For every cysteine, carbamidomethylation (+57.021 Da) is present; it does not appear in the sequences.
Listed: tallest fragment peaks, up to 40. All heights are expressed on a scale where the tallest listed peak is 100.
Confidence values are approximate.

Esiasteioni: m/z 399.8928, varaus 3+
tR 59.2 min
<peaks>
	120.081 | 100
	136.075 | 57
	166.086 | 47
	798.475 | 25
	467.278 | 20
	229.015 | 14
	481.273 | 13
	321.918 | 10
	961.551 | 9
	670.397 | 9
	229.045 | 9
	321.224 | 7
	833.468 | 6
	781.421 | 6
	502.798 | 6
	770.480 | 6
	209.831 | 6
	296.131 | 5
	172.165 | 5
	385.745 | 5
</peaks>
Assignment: KSLRIAEYAF
Estimated probability: 90%
Lower-ranked matches: n/a
Modified residues: none; Elemental formula: C56H88N14O15; Calculated mass: 1196.6554 Da; Bond coverage: 3 of 9; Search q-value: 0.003; Taxon: Homo sapiens; Order not fixed by the main ion series: K1-E7
Assigned peaks: 120.08 = imm. F, 136.08 = imm. Y, 166.09 = y_1, 798.48 = b_7, 481.27 = b_8^2, 961.55 = b_8

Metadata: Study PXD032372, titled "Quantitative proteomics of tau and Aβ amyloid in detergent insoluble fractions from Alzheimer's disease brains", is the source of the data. This sample is of Homo sapiens origin. Sample conditions: material: frontal cortex; clinical group: Alzheimer's disease. The digest was prepared with Lys-N. The peptide ions were fragmented by HCD; the mass spectrometer was Orbitrap Eclipse.